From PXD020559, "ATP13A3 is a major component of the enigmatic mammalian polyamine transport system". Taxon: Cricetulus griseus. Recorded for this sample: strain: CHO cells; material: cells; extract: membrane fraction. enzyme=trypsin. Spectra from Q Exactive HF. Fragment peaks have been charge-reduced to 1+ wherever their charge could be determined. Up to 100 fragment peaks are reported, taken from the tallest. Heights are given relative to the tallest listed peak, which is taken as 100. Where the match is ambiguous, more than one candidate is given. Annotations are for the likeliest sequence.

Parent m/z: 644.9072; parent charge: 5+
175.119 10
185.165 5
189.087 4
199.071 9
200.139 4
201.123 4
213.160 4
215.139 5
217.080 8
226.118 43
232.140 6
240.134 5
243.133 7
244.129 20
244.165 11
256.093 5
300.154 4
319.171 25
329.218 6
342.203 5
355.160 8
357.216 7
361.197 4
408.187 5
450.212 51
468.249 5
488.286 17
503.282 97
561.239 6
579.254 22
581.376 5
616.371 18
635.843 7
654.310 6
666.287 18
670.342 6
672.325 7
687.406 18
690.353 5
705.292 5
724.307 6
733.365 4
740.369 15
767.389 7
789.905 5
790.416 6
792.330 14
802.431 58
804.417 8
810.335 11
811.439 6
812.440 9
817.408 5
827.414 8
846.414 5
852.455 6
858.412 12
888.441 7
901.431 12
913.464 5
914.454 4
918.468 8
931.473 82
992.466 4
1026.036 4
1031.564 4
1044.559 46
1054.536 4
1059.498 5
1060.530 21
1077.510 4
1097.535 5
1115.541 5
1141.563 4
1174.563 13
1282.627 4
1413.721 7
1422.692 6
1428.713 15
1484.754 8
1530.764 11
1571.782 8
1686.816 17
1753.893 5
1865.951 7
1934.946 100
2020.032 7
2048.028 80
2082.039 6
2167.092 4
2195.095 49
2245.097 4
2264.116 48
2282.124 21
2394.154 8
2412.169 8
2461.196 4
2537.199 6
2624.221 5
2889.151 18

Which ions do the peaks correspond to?
175.119: y1 +R
232.140: y2 +G
319.171: y3 +S
450.212: y4 +M
579.254: y5 +E
666.287: y6 +S
810.335: y8 +SG
408.187: b4
858.412: b8
1115.541: b10 +KE
789.905: b14++
1934.946: b18
2048.028: b19 +L
2195.095: b20 +F
2282.124: b21 +S
1141.563: b21++
561.239: y5-H2O
705.292: y7-H2O
792.330: y8-H2O
1097.535: b10-H2O
2264.116: b21-H2O
2394.154: b22-NH3
2537.199: b24-H2O
2624.221: b25-H2O
2020.032: a19
2167.092: a20
300.154: internal EVA

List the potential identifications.
1) (-17.03)-QAPQVHVDKEVAHRPGSDLFSESGSEMSGR (confidence 0.99)

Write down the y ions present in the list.
y1, y2, y3, y4, y5, y6 and y8.

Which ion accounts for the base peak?
The ion at m/z 1934.946 is b18, corresponding to the first 18 residues (QAPQVHVDKEVAHRPGSD), charge 1+.

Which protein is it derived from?
Elongator complex protein 1 (Elp1, G3H9F5), residues 1147 to 1176.

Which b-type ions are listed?
b4, b8, b10, b14, b18, b19, b20 and b21.